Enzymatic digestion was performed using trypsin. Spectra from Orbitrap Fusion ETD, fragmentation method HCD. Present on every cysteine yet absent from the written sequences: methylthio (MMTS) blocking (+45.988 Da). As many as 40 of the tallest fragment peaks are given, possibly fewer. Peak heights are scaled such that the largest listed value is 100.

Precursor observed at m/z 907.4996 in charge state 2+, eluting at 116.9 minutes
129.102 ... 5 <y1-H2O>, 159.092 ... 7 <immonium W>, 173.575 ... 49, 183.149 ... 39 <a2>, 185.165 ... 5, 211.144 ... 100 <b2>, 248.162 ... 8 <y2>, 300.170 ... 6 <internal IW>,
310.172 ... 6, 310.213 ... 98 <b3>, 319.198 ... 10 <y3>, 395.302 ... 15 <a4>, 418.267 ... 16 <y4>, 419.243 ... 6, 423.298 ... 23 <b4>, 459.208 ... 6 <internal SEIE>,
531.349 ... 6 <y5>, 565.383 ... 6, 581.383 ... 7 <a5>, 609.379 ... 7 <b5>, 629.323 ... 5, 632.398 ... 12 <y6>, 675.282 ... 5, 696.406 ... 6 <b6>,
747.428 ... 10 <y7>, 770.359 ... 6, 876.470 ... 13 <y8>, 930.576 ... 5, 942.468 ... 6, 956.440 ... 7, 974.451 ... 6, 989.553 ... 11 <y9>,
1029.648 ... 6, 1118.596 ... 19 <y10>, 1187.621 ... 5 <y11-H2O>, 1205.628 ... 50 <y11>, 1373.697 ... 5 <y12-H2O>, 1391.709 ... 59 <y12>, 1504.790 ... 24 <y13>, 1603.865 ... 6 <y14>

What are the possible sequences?
PLVIWSEIEDTIVATK
Probability correct: 0.99

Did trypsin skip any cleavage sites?
None present.